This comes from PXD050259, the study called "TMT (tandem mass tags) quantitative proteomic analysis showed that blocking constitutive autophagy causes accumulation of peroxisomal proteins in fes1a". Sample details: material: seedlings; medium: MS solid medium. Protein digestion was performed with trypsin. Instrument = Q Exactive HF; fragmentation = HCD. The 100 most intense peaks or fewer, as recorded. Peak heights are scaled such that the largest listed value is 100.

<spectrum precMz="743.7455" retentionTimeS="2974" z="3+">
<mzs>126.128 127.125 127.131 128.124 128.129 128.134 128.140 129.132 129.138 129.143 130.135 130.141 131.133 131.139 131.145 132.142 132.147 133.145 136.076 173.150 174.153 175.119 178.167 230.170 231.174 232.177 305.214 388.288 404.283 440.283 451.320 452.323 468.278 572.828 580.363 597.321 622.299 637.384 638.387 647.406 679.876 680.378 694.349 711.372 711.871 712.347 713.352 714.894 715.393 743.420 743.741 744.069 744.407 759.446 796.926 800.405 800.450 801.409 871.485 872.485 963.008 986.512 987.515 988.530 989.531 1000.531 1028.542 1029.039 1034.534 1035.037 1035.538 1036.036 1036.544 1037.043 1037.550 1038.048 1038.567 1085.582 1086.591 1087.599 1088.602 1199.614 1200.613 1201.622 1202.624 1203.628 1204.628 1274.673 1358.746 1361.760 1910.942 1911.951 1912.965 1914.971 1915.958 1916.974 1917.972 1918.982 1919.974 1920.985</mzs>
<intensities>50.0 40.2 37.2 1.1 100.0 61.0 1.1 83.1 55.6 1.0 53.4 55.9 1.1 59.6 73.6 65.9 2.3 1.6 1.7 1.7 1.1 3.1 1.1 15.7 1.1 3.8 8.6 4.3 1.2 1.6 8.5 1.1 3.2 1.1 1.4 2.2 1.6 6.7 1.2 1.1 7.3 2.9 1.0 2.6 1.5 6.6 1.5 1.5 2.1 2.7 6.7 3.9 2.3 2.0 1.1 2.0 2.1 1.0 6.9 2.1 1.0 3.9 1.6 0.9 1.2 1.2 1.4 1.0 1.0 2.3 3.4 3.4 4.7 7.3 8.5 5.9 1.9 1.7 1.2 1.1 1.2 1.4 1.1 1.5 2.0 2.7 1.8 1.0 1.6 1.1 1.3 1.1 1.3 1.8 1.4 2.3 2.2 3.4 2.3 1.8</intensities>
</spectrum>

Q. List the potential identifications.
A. [TMTpro]-YEDK[TMTpro]VDAYGEK[TMTpro] - 99%

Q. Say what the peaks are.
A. 128.129 reporter, 129.132 reporter, 131.145 reporter, 132.142 reporter, 128.134 reporter, 131.139 reporter, 130.141 reporter, 129.138 reporter, 130.135 reporter, 126.128 reporter, 127.125 reporter, 127.131 reporter, 305.214 tag ion, 451.320 y1, 679.876 b6 2+, 871.485 y5, 743.741 prec 3+, 637.384 y3, 712.347 b3, 744.069 prec 3+ isotope, 986.512 y6, 468.278 b1, 680.378 b6 2+ isotope, 132.147 reporter, 744.407 prec 3+ 2nd isotope, 597.321 b2, 872.485 y5 isotope, 800.450 y4, 715.393 b7 2+, 759.446 y8 2+, 136.076 Imm-Y, 1085.582 y7, 440.283 a1, 133.145 reporter, 987.515 y6 isotope, 1358.746 b6, 713.352 b3 isotope, 580.363 y2, 638.387 y3 isotope, 1086.591 y7 isotope, 1088.602 y7 3rd isotope, 452.323 y1 isotope, 572.828 b4 2+, 796.926 b8 2+, 1087.599 y7 2nd isotope, 647.406 internal-DK[TMTpro]V, 131.133 reporter, 128.124 reporter, 128.140 reporter, 129.143 reporter

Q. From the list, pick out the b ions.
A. b1, b2, b3, b4, b6, b7 and b8.

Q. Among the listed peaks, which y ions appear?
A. y1, y2, y3, y4, y5, y6, y7 and y8.